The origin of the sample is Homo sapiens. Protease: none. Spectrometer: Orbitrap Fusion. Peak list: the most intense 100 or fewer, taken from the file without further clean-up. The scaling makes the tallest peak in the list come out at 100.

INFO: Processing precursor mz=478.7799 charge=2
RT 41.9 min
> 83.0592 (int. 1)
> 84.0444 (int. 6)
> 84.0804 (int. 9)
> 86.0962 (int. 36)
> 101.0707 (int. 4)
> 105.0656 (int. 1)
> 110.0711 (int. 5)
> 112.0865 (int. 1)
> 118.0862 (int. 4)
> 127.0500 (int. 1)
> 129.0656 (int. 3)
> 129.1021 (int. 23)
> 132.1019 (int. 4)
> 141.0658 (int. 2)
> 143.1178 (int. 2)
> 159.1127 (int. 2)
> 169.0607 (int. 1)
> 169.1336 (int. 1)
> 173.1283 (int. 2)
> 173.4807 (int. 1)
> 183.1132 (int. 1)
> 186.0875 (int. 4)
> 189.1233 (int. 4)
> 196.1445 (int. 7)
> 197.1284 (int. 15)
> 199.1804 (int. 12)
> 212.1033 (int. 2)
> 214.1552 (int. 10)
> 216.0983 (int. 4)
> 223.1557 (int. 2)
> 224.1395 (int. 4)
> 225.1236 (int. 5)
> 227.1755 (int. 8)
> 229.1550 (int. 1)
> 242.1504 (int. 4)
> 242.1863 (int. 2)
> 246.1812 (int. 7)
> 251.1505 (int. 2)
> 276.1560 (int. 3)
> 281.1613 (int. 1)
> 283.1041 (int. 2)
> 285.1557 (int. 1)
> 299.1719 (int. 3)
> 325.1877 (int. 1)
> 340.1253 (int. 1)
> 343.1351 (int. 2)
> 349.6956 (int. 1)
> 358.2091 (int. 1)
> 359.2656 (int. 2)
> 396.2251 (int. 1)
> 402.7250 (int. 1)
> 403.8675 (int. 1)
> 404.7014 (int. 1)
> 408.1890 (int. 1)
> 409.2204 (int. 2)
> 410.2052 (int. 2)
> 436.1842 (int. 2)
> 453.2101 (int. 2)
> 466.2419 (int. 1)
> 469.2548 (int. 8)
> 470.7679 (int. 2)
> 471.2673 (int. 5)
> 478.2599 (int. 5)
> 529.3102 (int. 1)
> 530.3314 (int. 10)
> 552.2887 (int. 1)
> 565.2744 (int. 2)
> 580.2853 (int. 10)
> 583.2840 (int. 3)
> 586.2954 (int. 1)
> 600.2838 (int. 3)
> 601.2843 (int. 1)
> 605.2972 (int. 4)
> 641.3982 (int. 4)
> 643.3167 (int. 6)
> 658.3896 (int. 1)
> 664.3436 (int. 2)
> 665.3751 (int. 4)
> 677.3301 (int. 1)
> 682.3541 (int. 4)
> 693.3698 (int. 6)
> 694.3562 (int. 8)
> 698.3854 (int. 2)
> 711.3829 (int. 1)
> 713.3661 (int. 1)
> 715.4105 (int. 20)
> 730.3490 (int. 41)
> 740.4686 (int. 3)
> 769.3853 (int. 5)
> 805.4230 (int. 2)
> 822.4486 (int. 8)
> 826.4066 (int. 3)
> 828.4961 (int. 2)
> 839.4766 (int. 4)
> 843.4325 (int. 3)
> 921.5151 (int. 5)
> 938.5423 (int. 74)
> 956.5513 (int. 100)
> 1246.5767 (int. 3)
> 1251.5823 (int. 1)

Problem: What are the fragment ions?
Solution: y1 +V (118.09) | y2 +K (246.18) | y3 +L (359.27) | y5 +GN (530.33) | y6 +Q (658.39) | y7 +G (715.41) | y7²⁺ (358.21) | y8 +L (828.50) | b2 +QL (242.15) | b3 +G (299.17) | b7 (711.38) | b8 +K (839.48) | y2-NH3 (229.16) | y7-NH3 (698.39) | y7-NH3²⁺ (349.70) | b2-H2O (224.14) | b2-NH3 (225.12) | b3-H2O (281.16) | b4-H2O (409.22) | b4-NH3 (410.21) | b5-H2O (466.24) | b6-H2O (580.29) | b7-H2O (693.37) | b7-NH3 (694.36) | b8-NH3 (822.45) | a1 (101.07) | a2 (214.16) | parent (956.55) | internal-GNL (285.16) | immonium Q-NH3 (84.04) | immonium K-NH3 (84.08) | immonium L/I (86.10)

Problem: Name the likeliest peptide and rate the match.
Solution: QLGQGNLKV (confidence 99%)

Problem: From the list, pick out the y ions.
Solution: y1, y2, y3, y5, y6, y7 and y8.

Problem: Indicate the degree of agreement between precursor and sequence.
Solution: A theoretical m/z of 478.7798 puts the error at +0.2 ppm.

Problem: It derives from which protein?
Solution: Cleavage and polyadenylation specificity factor subunit 1 (CPSF1, Q10570), residues 882 to 890.